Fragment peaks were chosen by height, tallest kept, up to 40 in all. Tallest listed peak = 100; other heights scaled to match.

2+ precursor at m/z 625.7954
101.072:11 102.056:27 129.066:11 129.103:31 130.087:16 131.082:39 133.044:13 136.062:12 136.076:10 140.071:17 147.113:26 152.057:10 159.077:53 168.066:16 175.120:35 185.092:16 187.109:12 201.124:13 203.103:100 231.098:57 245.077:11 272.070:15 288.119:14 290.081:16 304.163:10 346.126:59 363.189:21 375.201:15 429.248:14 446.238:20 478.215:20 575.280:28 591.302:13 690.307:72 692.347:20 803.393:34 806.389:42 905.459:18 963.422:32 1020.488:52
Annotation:
147.113 → y1 +K
363.189 → y3 +SE
478.215 → y4 +D
591.302 → y5 +L
692.347 → y6 +T
806.389 → y7 +N
905.459 → y8 +V
1020.488 → y9 +D
231.098 → b2 +TE
346.126 → b3 +D
129.103 → y1-H2O
130.087 → y1-NH3
203.103 → a2
245.077 → int ED
102.056 → imm E
First choice: TEDVNTLDSEK
Probability: 90%
Next best: none in contention
Elemental formula: C50H83N13O24
Calculated mass: 1249.5674 Da
Precursor mass error: +7.1 ppm
Intensity explained: 49%
Protein: Serine/threonine-protein phosphatase 6 regulatory ankyrin repeat subunit B (ANKRD44, Q8N8A2)
Protein positions: 31-41
Taxon: Homo sapiens
Further peaks fit a co-eluting peptide: SAEC(cam)IDEAAER, charge 2, m/z 625.77; its peaks: b2 159.077, y1 175.120, b3 288.119, y2 304.163, y3 375.201, y4 446.238, y5 575.280, y6 690.307, y7 803.393, y8 963.422

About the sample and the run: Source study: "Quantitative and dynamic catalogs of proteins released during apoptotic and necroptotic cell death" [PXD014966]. Derived from Homo sapiens. The sample: treatment: vehicle (DMSO); time: 7 h; method: label-free. Cleaved with trypsin. Frag. method: HCD.